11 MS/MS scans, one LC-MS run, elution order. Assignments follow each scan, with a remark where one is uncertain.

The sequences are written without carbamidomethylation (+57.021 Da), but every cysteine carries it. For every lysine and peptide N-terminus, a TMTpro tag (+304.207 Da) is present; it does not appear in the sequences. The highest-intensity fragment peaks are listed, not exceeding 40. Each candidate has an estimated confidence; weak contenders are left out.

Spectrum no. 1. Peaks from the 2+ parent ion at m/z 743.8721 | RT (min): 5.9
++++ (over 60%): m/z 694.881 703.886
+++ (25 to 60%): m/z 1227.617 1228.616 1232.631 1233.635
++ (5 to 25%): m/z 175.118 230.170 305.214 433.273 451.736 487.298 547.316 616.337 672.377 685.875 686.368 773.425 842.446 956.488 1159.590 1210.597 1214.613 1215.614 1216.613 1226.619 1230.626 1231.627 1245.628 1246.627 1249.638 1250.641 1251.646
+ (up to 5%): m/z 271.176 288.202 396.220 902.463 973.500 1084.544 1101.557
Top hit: QNS(ph)TGQAQIR
Confidence: 98%
Alternative assignments: none
Measured neutral mass: 1485.730 Da
Identified fragments: 175.118: y1 | 271.176: y2-NH3 | 288.202: y2 | 305.214: whole tag | 433.273: b1 | 487.298: y4 | 547.316: b2 | 616.337: b3-H3PO4 | 672.377: y6 | 694.881: prec-H3PO4^2 | 773.425: y7 | 842.446: y8-H3PO4 | 902.463: b6-H3PO4 | 956.488: y9-H3PO4 | 973.500: b7-H3PO4 | 1101.557: b8-H3PO4

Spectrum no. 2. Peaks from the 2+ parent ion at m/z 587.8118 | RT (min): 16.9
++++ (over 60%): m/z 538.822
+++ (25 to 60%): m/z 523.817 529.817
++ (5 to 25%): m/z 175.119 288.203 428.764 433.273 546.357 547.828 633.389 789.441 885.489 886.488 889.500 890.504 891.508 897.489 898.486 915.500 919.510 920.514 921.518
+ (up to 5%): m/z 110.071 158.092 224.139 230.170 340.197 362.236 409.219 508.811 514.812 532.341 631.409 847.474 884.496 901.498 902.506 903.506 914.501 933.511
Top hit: GALSSS(ph)LR
Confidence: 70%
Alternative assignments: GALSS(ph)SLR [25%]
Measured neutral mass: 1173.609 Da
Identified fragments (first sequence): 158.092: y1-NH3 | 175.119: y1 | 288.203: y2 | 362.236: b1 | 433.273: b2 | 538.822: prec-H3PO4^2 | 546.357: b3 | 633.389: b4 | 789.441: b6-H3PO4

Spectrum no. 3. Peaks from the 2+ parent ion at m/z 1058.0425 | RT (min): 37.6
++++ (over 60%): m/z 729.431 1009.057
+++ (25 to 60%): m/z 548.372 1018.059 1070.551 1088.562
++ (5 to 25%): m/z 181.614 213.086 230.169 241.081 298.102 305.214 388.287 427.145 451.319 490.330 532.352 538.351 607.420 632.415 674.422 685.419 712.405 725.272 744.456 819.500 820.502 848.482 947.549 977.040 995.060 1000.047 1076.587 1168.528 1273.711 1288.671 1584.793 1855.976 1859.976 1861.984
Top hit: ARQS(ph)PEDVYFSK
Confidence: 99%
Alternative assignments: none
Measured neutral mass: 2114.070 Da
Identified fragments: 305.214: whole tag | 451.319: y1 | 532.352: b2 | 538.351: y2 | 632.415: a3 | 685.419: y3 | 729.431: b4-H3PO4 | 848.482: y4 | 947.549: y5 | 1009.057: prec-H3PO4^2 | 1070.551: b7-H3PO4 | 1168.528: b7 | 1288.671: y8

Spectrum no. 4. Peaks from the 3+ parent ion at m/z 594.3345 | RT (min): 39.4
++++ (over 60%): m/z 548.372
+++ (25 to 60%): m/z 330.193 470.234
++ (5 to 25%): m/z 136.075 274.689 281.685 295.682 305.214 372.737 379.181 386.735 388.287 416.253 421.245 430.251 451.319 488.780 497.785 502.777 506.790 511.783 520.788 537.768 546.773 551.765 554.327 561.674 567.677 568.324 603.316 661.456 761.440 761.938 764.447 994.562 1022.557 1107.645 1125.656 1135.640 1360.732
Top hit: RES(ph)LSYIPK
Confidence: 99%
Alternative assignments: none
Measured neutral mass: 1779.982 Da
Identified fragments: 136.075: imm Y | 274.689: y2^2 | 295.682: b2^2 | 305.214: whole tag | 330.193: b3-H3PO4^2 | 379.181: b3^2 | 386.735: b4-H3PO4^2 | 430.251: b5-H3PO4^2 | 451.319: y1 | 470.234: b5-H2O^2 | 511.783: b6-H3PO4^2 | 548.372: y2 | 551.765: b6-H2O^2 | 561.674: prec-H3PO4^3 | 568.324: b7-H3PO4^2 | 661.456: y3 | 1022.557: b6-H3PO4 | 1135.640: b7-H3PO4

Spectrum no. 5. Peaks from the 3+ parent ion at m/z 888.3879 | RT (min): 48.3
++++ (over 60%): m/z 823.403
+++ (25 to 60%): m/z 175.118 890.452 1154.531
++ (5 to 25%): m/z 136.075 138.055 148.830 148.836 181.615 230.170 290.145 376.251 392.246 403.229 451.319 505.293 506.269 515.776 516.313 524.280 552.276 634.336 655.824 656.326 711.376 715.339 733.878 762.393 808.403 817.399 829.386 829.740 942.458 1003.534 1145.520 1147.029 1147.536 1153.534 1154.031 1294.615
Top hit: SCYNLT(ph)NPS(ph)DSGRGSSLLDR
Confidence: 65%
Alternative assignments: SCYNLTNPSDS(ph)GRGSS(ph)LLDR [5%]; SCYNLTNPS(ph)DSGRGSS(ph)LLDR [5%]
Measured neutral mass: 2662.142 Da
Identified fragments (first sequence): 136.075: imm Y | 175.118: y1 | 290.145: y2 | 392.246: b1 | 403.229: y3 | 516.313: y4 | 524.280: y10^2 | 552.276: b2 | 715.339: b3 | 829.386: b4 | 942.458: b5

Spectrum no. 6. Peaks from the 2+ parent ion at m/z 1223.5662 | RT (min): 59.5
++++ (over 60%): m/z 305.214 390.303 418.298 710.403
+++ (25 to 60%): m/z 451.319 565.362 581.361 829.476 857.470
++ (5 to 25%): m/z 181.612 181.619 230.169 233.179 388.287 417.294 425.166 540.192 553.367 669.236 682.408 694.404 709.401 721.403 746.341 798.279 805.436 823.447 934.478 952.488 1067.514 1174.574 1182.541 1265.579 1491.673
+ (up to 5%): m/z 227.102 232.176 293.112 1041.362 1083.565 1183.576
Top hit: IYEFPET(ph)DDEEENK
Confidence: 99%
Alternative assignments: none
Measured neutral mass: 2445.118 Da
Identified fragments: 227.102: internal PE | 293.112: internal YE | 305.214: whole tag | 390.303: a1 | 418.298: b1 | 451.319: y1 | 553.367: a2 | 565.362: y2 | 581.361: b2 | 682.408: a3 | 694.404: y3 | 710.403: b3 | 746.341: y10-H3PO4^2 | 805.436: y4-H2O | 823.447: y4 | 829.476: a4 | 857.470: b4 | 934.478: y5-H2O | 952.488: y5 | 1067.514: y6 | 1083.565: b6 | 1174.574: prec-H3PO4^2 | 1182.541: y7 | 1265.579: y8-H3PO4 | 1491.673: y10-H3PO4

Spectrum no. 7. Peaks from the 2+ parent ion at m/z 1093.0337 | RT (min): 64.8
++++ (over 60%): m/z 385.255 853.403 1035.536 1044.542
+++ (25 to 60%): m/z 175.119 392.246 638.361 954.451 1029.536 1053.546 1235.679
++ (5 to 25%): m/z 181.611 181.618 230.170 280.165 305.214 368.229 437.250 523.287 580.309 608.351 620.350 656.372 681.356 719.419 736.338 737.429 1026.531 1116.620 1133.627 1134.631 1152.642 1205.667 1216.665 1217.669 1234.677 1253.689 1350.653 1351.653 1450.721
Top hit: SMGTGDTPGLEVPSS(ph)PLR
Confidence: 90%
Alternative assignments: SMGTGDTPGLEVPS(ph)SPLR [5%]
Measured neutral mass: 2184.053 Da
Identified fragments (first sequence): 175.119: y1 | 305.214: whole tag | 368.229: y3-NH3 | 385.255: y3 | 392.246: b1 | 523.287: b2 | 580.309: b3 | 638.361: y6-H3PO4 | 681.356: b4 | 736.338: y6 | 737.429: y7-H3PO4 | 853.403: b6 | 954.451: b7 | 1133.627: y11-H3PO4 | 1234.677: y12-H3PO4 | 1350.653: b11

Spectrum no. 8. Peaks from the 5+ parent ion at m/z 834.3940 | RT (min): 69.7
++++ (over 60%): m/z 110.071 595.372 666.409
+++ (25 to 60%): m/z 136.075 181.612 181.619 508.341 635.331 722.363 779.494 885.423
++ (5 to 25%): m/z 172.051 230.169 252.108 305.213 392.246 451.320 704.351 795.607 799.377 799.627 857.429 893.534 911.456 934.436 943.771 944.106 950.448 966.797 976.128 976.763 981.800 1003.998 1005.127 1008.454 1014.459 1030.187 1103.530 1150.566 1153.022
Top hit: SQDSYPVS(ph)PRPFSSPSMS(ph)PSHGMNIHNLASGK
Confidence: 35%
Alternative assignments: SQDSYPVS(ph)PRPFSSPSMSPS(ph)HGMNIHNLASGK [10%]; SQDSYPVSPRPFSS(ph)PSMS(ph)PSHGMNIHNLASGK [10%]; SQDSYPVS(ph)PRPFSS(ph)PSMSPSHGMNIHNLASGK [10%]
Measured neutral mass: 4166.934 Da
Identified fragments (first sequence): 110.071: imm H | 136.075: imm Y | 252.108: internal HN | 305.213: whole tag | 392.246: b1 | 451.320: y1 | 508.341: y2 | 595.372: y3 | 635.331: b3 | 666.409: y4 | 704.351: b4-H2O | 722.363: b4 | 779.494: y5 | 857.429: a5 | 885.423: b5 | 893.534: y6 | 911.456: b14-H3PO4^2 | 1150.566: b8-H3PO4

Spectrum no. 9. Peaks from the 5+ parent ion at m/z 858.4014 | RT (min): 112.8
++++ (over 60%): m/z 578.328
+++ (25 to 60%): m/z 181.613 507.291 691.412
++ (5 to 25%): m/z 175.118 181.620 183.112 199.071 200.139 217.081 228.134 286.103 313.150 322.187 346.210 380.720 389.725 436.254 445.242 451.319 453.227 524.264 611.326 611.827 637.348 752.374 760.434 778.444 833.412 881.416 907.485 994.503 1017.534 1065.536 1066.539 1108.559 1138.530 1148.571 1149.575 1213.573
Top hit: MAAISESNINLCGSHCGVSIGEDGPSQM(ox)ALEDLAMFR
Confidence: 90%
Alternative assignments: none
Measured neutral mass: 4286.971 Da
Identified fragments: 175.118: y1 | 199.071: internal SE-H2O | 200.139: internal NI-CO | 217.081: internal SE | 228.134: internal NI | 313.150: internal PSQ | 322.187: y2 | 436.254: b1 | 453.227: y3 | 507.291: b2 | 524.264: y4 | 578.328: b3 | 637.348: y5 | 691.412: b4 | 752.374: y6 | 760.434: b5-H2O | 778.444: b5 | 881.416: y7 | 907.485: b6 | 1065.536: y9 | 1066.539: y9 iso1 | 1108.559: b8 | 1138.530: b19-NH3^2 | 1148.571: y10-CH4SO | 1149.575: y10-CH4SO iso1

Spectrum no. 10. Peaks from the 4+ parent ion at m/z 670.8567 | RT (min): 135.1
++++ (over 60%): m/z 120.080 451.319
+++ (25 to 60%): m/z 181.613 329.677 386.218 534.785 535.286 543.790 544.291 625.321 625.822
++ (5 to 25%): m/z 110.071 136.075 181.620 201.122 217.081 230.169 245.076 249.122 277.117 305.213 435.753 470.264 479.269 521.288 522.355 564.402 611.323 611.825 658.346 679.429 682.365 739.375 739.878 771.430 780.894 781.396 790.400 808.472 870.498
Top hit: SEHIVSEYIDTFFEDLK
Confidence: 99%
Alternative assignments: none
Measured neutral mass: 2679.398 Da
Identified fragments: 110.071: imm H | 120.080: imm F | 136.075: imm Y | 217.081: internal SE | 245.076: internal ED | 249.122: internal TF | 277.117: internal FE | 305.213: whole tag | 329.677: b3^2 | 386.218: b4^2 | 435.753: b5^2 | 451.319: y1 | 470.264: b6-H2O^2 | 479.269: b6^2 | 521.288: b2 | 534.785: b7-H2O^2 | 535.286: b7-H2O^2 iso1 | 543.790: b7^2 | 544.291: b7^2 iso1 | 564.402: y2 | 625.321: b8^2 | 625.822: b8^2 iso1 | 658.346: b3 | 679.429: y3 | 739.375: b10^2 | 739.878: b10^2 iso1 | 771.430: b4 | 780.894: b11-H2O^2 | 808.472: y4 | 870.498: b5

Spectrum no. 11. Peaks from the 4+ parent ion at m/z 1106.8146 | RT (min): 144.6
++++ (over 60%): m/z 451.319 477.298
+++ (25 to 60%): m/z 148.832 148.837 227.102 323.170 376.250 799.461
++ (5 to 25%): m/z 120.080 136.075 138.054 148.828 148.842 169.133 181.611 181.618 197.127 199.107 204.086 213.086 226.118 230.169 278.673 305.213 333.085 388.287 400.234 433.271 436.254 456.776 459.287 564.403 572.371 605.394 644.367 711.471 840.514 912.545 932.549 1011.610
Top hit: ATPPQIVNGDQYCGDYELFVEAVEQNTLQEFLK
Confidence: 90%
Alternative assignments: none
Measured neutral mass: 4423.229 Da
Identified fragments: 120.080: imm F | 136.075: imm Y | 199.107: internal TP | 226.118: internal PQ | 305.213: whole tag | 323.170: internal PPQ | 333.085: internal CGD | 376.250: b1 | 436.254: internal PPQI | 451.319: y1 | 459.287: b2-H2O | 477.298: b2 | 564.403: y2 | 711.471: y3 | 799.461: b5 | 840.514: y4 | 912.545: b6 | 1011.610: b7

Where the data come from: Derived from Homo sapiens. Sample conditions: strain: RPE1; material: cells; tmt mix: wild type and Cdh1 mutant, barasertib and untreated. Protein cleavage by trypsin. Recorded with HCD fragmentation (instrument: Orbitrap Eclipse).